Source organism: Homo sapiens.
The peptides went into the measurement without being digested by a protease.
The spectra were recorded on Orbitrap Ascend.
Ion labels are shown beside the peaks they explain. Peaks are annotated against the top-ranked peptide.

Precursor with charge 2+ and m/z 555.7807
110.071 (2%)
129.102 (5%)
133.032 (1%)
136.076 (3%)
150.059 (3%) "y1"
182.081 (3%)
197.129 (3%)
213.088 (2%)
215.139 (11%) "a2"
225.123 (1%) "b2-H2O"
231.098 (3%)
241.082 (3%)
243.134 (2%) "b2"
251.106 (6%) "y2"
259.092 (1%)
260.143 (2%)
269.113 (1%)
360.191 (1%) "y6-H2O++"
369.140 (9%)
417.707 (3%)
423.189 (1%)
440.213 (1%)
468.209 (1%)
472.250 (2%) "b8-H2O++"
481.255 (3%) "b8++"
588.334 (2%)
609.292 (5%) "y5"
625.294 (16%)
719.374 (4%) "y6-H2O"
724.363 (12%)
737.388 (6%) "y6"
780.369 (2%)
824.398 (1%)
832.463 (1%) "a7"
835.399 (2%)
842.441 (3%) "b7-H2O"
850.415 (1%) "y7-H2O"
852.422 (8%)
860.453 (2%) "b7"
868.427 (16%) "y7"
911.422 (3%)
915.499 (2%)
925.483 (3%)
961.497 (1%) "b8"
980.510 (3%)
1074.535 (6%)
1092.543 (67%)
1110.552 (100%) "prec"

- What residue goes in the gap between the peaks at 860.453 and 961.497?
  The separation is 101.044, consistent with threonine (T) at residue mass 101.048.

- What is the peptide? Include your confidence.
  ELMKKTETM
Probability correct: 99%

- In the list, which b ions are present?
  b2, b7 and b8.

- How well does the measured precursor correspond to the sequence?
  Referenced to the computed m/z of 555.7803, the error is +0.7 ppm.